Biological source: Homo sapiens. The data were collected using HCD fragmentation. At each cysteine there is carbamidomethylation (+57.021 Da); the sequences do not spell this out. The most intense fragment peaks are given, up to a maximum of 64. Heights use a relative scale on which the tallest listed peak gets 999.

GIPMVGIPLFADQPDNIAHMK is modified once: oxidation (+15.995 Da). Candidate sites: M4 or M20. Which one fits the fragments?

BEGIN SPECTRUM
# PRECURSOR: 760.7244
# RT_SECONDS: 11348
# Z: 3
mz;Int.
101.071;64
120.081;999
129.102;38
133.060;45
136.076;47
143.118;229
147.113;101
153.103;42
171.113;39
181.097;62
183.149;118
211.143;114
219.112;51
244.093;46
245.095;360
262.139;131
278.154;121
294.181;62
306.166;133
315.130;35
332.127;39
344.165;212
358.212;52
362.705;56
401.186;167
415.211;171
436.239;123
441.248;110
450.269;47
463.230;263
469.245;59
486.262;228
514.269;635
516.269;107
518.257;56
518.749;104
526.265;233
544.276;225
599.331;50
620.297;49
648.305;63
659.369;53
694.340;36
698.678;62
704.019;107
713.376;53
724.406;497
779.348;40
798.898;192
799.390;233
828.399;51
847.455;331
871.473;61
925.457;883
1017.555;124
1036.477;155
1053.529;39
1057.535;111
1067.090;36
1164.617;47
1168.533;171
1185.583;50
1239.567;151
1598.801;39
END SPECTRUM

y8++ at 463.230, b5+ at 514.269 and y8+ at 925.457: consistent with M4, not with M20. GIPM(ox)VGIPLFADQPDNIAHMK, with M4 as the site.

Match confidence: very strong
Ions assigned: 147.113 y1+ +K | 278.154 y2+ +M | 415.211 y3+ +H | 599.331 y5+ +IA | 713.376 y6+ +N | 828.399 y7+ +D | 925.457 y8+ +P | 463.230 y8++ | 1053.529 y9+ +Q | 1168.533 y10+ +D | 1239.567 y11+ +A | 620.297 y11++ | 798.898 y14++ +PLF | 704.019 y19+++ | 171.113 b2+ +GI | 514.269 b5+ +PM(ox)V | 129.102 y1-H2O+ | 1036.477 y9-NH3+ | 518.257 y9-H2O++ | 518.749 y9-NH3++ | 153.103 b2-H2O+ | 450.269 b5-CH4SO+ | 143.118 a2+ | 183.149 int(IP-CO) | 211.143 int(IP) | 219.112 int(FA) | 244.093 int(DQ) | 245.095 int(PM(ox)) | 315.130 int(ADQ) | 344.165 int(PM(ox)V) | 358.212 int(PLF) | 401.186 int(PM(ox)VG) | 544.276 int(PLFAD) | 101.071 Q immonium | 120.081 F immonium